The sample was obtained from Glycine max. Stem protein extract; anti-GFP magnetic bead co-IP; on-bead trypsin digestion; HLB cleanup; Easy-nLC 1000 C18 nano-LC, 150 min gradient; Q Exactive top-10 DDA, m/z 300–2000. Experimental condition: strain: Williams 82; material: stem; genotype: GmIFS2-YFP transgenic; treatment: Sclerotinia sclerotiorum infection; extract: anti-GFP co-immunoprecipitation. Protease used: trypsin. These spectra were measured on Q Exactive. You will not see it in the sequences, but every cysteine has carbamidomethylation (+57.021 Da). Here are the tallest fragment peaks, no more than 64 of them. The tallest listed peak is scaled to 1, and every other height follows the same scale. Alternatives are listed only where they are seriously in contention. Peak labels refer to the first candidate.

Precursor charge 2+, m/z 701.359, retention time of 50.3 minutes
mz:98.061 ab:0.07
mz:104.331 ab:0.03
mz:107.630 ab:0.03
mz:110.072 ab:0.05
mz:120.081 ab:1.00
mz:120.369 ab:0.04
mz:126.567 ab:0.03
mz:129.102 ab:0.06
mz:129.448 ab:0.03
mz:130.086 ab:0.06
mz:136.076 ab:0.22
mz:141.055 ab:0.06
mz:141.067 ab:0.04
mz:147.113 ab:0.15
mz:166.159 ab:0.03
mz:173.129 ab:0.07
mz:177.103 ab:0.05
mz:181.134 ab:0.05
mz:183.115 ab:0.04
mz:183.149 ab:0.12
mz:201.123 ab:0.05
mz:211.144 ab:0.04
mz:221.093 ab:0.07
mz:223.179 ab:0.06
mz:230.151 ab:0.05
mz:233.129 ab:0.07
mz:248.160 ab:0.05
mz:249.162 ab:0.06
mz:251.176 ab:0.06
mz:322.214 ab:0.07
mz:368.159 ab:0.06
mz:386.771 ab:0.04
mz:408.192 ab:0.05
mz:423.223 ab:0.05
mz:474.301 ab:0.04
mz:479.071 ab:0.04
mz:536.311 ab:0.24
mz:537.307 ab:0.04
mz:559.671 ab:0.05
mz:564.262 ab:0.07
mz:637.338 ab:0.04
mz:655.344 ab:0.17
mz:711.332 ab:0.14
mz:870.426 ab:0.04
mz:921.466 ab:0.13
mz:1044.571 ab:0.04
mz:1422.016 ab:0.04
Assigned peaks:
| m/z | ion |
|---|---|
| 120.081 | F immonium |
| 136.076 | Y immonium |
| 147.113 | y1 |
| 711.332 | y7 |
| 921.466 | y9 |
| 183.149 | internal-LP-CO |
| 564.262 | y6 |
| 221.093 | b2 |
| 368.159 | b3 |
| 129.102 | y1-H2O |
| 130.086 | y1-NH3 |
| 248.160 | y2 |
| 230.151 | y2-H2O |
| 211.144 | internal-LP |
Candidates:
1. YGFLPLFGDGSTK, 99%
Molecular formula: C67H96N14O19
Explained intensity: 54%
Bonds covered: 7 of 12
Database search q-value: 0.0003
Residues whose order the peaks leave open: Y1-G2, P5-L6, G8-S11